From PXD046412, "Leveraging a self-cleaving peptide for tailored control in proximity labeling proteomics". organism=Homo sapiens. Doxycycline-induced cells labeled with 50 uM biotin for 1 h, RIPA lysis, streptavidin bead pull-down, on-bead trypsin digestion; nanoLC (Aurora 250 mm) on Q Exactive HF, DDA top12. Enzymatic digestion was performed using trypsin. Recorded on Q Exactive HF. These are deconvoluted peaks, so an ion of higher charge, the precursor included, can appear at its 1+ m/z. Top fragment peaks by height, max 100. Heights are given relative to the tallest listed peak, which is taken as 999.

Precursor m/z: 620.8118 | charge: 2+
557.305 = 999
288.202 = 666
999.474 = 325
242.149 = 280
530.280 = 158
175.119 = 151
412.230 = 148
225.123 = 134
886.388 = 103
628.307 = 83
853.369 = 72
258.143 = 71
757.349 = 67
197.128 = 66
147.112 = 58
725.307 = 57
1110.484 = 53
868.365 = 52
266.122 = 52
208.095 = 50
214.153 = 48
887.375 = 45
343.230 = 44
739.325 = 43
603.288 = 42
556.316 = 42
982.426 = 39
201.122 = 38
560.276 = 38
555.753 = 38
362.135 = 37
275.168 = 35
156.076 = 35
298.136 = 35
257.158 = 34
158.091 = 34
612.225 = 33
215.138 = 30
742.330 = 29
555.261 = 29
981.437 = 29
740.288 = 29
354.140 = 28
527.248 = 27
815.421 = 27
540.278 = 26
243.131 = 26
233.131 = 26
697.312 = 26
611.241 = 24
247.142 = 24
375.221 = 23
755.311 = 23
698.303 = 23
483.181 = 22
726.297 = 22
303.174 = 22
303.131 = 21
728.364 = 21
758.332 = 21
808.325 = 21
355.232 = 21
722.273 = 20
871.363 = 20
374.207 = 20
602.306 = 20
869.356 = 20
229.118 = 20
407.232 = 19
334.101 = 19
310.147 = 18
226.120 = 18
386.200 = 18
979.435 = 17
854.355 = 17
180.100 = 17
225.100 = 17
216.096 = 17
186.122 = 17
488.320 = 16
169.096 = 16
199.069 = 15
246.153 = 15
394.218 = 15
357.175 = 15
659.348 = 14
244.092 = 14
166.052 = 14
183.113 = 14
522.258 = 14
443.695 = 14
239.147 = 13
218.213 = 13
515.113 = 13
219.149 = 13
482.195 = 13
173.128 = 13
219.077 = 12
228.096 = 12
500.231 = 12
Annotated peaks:
mz,ion
147.112,y_1
275.168,y_2
412.230,y_3
527.248,y_4
628.307,y_5
757.349,y_6
886.388,y_7
443.695,y_7++
999.474,y_8
500.231,y_8++
242.149,b_2
355.232,b_3
257.158,y_2-H2O
258.143,y_2-NH3
394.218,y_3-H2O
739.325,y_6-H2O
868.365,y_7-H2O
869.356,y_7-NH3
1110.484,y_9-NH3
555.261,y_9-H2O++
555.753,y_9-NH3++
225.123,b_2-NH3
214.153,a_2
354.140,int TDH
482.195,int TDHQ
483.181,int ETDH
Putative peptide: LQLEETDHQK
Estimated confidence: 99%
PTMs: none; Chemical formula: C52H85N15O20; Monoisotopic mass: 1239.6095 Da; Explained intensity: 32%; Bonds covered: 8 of 9; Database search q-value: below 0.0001; Protein: Plectin (PLEC, Q15149); Protein's organism: Homo sapiens; Residues whose order the peaks leave open: L1-Q2